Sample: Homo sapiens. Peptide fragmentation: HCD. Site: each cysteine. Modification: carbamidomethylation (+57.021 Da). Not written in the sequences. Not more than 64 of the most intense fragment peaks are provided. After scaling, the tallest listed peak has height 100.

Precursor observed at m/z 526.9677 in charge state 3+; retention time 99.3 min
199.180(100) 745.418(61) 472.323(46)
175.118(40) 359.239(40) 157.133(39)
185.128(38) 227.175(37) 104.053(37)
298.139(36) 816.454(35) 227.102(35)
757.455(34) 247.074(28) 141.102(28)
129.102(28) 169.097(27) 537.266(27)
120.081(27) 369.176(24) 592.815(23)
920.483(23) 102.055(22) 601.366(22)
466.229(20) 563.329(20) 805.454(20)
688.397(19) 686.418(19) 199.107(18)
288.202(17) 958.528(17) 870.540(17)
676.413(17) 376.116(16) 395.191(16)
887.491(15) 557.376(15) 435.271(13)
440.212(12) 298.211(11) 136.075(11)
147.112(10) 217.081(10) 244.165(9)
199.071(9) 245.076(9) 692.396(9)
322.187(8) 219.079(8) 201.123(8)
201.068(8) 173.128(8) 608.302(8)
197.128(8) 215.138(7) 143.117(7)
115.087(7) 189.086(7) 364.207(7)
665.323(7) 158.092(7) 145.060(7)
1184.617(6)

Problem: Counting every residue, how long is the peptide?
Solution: 16 amino acid residues.

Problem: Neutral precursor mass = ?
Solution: A neutral mass of 1577.881 Da follows from (m/z − 1.00728) × 3.

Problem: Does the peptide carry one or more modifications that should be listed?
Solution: The answer is no.

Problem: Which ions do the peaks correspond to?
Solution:
m/z 175.118: y1 +R
m/z 288.202: y2 +L
m/z 359.239: y3 +A
m/z 472.323: y4 +L
m/z 601.366: y5 +E
m/z 688.397: y6 +S
m/z 745.418: y7 +G
m/z 816.454: y8 +A
m/z 887.491: y9 +A
m/z 958.528: y10 +A
m/z 1184.617: y12 +PE
m/z 592.815: y12²⁺
m/z 227.175: b2 +LL
m/z 692.396: b7
m/z 158.092: y1-NH3
m/z 364.207: y7-H2O²⁺
m/z 199.180: a2
m/z 298.139: internal APE
m/z 298.211: internal LAL
m/z 369.176: internal APEA
m/z 395.191: internal PAPE
m/z 440.212: internal PEAAA
m/z 466.229: internal PAPEA
m/z 537.266: internal PAPEAA
m/z 102.055: imm(E)

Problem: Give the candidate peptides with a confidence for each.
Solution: LLPAPEAAAGSELALR
Match confidence: very strong

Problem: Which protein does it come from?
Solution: Fibroblast growth factor-binding protein 3 (FGFBP3, Q8TAT2), residues 64 to 79.

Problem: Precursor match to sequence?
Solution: By calculation the m/z is 526.9665, which means an error of +2.3 ppm.

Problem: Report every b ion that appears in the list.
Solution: b2 and b7.

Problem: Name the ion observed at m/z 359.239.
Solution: The ion observed at m/z 359.239 is y3. It represents the last 3 residues (ALR), charge 1+.